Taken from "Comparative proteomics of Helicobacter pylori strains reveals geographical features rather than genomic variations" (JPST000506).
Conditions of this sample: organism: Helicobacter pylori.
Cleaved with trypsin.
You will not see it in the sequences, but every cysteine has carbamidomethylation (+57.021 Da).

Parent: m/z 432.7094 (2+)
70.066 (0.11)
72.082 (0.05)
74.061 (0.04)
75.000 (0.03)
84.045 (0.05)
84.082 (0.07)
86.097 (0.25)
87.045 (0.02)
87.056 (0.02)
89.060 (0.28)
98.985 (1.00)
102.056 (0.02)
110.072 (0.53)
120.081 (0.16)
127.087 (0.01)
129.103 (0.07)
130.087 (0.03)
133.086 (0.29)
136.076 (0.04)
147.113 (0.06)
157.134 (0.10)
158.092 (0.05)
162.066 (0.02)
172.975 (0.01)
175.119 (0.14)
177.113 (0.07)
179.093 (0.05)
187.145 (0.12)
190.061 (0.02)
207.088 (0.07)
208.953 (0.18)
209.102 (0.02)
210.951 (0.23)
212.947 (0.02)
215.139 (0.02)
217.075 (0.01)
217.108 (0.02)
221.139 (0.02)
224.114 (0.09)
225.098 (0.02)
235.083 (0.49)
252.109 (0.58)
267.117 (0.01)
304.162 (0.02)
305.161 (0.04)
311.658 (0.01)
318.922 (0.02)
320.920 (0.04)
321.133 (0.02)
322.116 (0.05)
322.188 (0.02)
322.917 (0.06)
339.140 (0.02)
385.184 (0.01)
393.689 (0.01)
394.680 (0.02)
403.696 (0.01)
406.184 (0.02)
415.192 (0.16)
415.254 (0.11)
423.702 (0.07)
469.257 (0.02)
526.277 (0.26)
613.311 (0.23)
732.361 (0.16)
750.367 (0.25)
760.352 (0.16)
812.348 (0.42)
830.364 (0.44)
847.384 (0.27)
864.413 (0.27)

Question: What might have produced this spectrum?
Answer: NHSGFFR
Est. probability: 99%

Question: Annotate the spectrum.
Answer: 175.119 = y1, 322.188 = y2, 469.257 = y3, 526.277 = y4, 613.311 = y5, 750.367 = y6, 252.109 = b2, 339.140 = b3, 158.092 = y1-NH3, 305.161 = y2-NH3, 732.361 = y6-H2O, 235.083 = b2-NH3, 321.133 = b3-H2O, 322.116 = b3-NH3, 87.056 = a1, 224.114 = a2, 423.702 = prec-H2O(2+), 864.413 = prec, 110.072 = H immonium, 120.081 = F immonium

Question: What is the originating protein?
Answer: NADH-quinone oxidoreductase subunit G (EGM89_05315, A0AB74KLD8, Helicobacter pylori), residues 841 to 847; it is shared, with other genes numbering 11.

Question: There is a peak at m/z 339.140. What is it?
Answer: What appears at m/z 339.140 is b3, namely the first 3 residues (NHS), charge 1+.

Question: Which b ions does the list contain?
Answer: b2 and b3.